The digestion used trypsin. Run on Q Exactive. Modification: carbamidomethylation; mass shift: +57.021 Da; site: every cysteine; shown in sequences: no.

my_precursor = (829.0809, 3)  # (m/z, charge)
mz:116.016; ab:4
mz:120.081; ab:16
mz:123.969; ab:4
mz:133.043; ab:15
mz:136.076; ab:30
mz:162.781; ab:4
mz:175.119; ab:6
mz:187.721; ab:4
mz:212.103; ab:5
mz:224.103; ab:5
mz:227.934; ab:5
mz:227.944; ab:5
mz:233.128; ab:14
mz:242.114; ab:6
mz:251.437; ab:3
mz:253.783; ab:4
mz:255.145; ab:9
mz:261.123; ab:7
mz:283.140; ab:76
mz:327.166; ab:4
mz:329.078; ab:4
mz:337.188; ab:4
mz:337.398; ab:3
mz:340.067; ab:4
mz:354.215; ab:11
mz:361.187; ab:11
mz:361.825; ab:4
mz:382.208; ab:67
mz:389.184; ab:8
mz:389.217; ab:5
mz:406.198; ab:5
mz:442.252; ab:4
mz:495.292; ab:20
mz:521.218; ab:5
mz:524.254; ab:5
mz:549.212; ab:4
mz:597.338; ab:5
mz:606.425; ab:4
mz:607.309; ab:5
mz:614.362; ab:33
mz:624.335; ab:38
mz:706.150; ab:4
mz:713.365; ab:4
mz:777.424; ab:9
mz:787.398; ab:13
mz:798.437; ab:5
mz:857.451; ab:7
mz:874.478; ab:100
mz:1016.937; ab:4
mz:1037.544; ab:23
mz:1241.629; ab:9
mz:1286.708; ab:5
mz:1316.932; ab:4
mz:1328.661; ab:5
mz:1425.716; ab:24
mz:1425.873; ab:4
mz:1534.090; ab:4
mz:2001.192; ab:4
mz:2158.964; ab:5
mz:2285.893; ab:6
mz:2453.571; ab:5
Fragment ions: y(7) (874.478); b(3) (283.140); b(4) (382.208); b(6) (624.335); y(5) (614.362); Imm-Y (136.076); y(12) (1425.716); y(8) (1037.544); b(5) (495.292); Imm-F (120.081); Imm-C(cam) (133.043); int(YP-CO) (233.128); b(7) (787.398); a(4) (354.215); y(10) (1241.629); y(6) (777.424); a(3) (255.145); int(PSGF) (389.184); int(YP) (261.123); y(7)-NH3 (857.451); int(PSG) (242.114); y(1) (175.119); b(6)-NH3 (607.309); int(LEY) (406.198); int(PSG-H2O) (224.103); y(6)++ (389.217); y(11) (1328.661); y(5)-NH3 (597.338); int(PTQ) (327.166); y(12)++ (713.365)
Best candidate: [Delta:H(2)C(2)]-AGQVLEYLCPSGFYPYPTQIR
Match confidence: 90%
PTMs: an acetaldehyde adduct on the N-terminus | Share of listed intensity explained: 80% | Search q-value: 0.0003 | Order not fixed by the main ion series: A1-Q3, L8-C9, G12-F13, P17-I20